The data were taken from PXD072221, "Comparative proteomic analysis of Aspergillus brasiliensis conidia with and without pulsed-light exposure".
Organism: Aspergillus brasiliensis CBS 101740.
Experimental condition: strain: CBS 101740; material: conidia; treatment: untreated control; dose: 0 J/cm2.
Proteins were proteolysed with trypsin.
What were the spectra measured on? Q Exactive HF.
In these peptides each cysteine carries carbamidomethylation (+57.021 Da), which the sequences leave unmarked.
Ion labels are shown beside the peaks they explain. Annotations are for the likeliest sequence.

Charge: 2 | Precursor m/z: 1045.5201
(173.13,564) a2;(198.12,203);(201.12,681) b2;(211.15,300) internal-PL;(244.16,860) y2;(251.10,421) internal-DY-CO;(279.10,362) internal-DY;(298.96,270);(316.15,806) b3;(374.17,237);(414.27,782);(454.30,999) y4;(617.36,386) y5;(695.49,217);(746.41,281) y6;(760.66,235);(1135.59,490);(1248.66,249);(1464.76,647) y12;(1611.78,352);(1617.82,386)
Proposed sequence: TVDYFSEIFEIEYPLPK
Assignment confidence: 0.99
Other contenders: none in contention
Monoisotopic mass: 2089.0296 Da
Mass error: -1.9 ppm
Explained intensity: 65%
Species: Aspergillus brasiliensis
Precursor neutral mass: 2089.026 Da
Order taken from the database: T1-V2, Y4-F5, S6-I11, P14-L15, P16-K17